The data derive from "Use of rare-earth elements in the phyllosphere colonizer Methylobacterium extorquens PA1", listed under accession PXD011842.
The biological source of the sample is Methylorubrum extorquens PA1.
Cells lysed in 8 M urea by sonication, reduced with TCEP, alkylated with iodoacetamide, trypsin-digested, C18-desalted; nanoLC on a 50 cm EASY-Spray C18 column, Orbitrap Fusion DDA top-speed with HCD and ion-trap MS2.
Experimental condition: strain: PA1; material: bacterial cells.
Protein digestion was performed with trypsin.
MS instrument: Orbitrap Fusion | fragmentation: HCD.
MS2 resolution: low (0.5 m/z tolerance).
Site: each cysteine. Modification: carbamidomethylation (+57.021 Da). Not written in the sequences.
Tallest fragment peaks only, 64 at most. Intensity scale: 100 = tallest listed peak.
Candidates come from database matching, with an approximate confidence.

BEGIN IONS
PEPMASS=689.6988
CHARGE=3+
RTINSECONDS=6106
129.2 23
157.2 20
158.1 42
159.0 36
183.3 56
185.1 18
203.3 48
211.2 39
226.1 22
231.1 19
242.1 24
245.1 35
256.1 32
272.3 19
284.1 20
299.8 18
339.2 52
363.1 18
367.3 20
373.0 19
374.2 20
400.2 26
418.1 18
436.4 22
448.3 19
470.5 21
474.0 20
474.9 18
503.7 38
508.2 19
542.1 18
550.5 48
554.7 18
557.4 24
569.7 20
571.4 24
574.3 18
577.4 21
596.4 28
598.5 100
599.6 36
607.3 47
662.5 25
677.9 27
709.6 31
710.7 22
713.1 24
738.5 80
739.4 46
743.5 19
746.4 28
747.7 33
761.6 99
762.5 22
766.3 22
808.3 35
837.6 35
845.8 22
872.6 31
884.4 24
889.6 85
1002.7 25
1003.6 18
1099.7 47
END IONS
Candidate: MVPFAGYAMPLQYPAGLLK
Confidence: confident
Mods: none
Formula: C99H151N21O23S2
Precursor error: +0.6 ppm
Backbone bonds with an ion: 7 of 18
Fragment assignments: y6 (598.5); y7 or y14^2+ (761.6); y8 (889.6); a2 (203.3); y10^2+ (550.5); y10 (1099.7); y6 isotope (599.6); b8 (837.6); y8-NH3 (872.6); y9 (1002.7); y1-H2O (129.2); b7 (766.3); b2 (231.1); y7-H2O (743.5); y9 isotope (1003.6); y6^2+ (299.8)